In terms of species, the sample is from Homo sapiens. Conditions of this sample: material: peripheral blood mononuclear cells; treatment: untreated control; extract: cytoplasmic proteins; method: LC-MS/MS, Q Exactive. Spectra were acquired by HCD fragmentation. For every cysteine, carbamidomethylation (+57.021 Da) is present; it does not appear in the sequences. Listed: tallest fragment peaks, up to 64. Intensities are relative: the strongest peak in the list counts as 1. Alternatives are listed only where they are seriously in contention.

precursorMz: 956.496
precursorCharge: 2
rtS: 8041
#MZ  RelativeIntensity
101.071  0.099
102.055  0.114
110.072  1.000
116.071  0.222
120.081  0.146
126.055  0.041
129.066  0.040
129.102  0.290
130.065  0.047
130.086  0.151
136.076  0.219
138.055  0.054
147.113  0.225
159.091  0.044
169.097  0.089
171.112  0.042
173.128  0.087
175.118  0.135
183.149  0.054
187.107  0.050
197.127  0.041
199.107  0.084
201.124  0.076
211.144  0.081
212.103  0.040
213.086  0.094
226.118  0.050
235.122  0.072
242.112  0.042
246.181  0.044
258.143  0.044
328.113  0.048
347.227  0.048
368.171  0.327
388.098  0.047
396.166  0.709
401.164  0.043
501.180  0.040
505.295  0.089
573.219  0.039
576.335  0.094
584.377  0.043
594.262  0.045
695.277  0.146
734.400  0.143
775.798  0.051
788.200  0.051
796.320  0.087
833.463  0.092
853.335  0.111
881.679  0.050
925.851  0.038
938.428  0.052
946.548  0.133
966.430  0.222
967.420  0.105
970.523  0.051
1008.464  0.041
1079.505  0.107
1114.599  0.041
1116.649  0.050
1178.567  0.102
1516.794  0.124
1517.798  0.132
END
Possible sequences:
1. (pyro)-QFHPTSDGILVSAAGTTVK [0.99]
Calculated mass: 1910.9738 Da
Protein: Coronin-7 (CORO7, P57737)
Residues: 133-151
Protein's organism: Homo sapiens
Measured neutral mass: 1910.977 Da
Peak identities: 101.07 imm(Q), 110.07 imm(H), 120.08 imm(F), 129.07 internal AG, 129.10 y1-18, 130.09 y1-17, 147.11 y1, 169.10 internal VS-18, 171.11 internal GI, 187.11 internal VS, 199.11 internal PT, 246.18 y2, 258.14 internal VSA, 347.23 y3, 368.17 a3, 396.17 b3, 401.16 internal PTSD, 505.30 y5, 576.34 y6, 594.26 b5, 734.40 y8, 796.32 b7, 833.46 y9, 853.34 b8, 938.43 a9, 946.55 y10, 966.43 b9, 1079.51 b10, 1116.65 y12, 1178.57 b11, 1516.79 y16, 1517.80 y16 isotope